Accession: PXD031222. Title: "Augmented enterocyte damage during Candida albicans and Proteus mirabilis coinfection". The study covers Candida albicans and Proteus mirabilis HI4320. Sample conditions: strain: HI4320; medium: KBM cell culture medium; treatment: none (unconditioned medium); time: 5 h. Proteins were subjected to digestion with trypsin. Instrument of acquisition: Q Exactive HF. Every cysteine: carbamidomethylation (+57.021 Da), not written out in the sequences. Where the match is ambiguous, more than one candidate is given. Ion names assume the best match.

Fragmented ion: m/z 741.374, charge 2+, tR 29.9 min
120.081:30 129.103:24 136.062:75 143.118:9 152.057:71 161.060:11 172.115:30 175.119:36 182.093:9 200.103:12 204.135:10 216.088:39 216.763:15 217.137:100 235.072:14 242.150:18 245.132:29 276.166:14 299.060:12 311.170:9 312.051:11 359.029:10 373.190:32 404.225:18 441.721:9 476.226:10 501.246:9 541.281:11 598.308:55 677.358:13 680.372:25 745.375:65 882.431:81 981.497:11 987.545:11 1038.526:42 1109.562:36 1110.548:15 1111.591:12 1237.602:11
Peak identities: immonium F = 120.081, y1 = 175.119, QA internal = 200.103, a2 = 217.137, LQ internal = 242.150, b2 = 245.132, y2 = 276.166, b3 = 373.190, y3 = 404.225, y7²⁺ = 441.721, b5 = 501.246, y4 = 541.281, y5 = 598.308, y6 = 745.375, y7 = 882.431, y8 = 981.497, y9 = 1038.526, y10 = 1109.562, y11 = 1237.602
ID: MLQAGVHFGHQTR (prob. 0.99)
Elemental formula: C64H100N22O17S
Monoisotopic mass: 1480.7358 Da
Intensity explained: 59%
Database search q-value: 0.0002
Source protein: Small ribosomal subunit protein uS2 (rpsB, B4F2D3)
Species: Proteus mirabilis
Observed mass: 1480.733 Da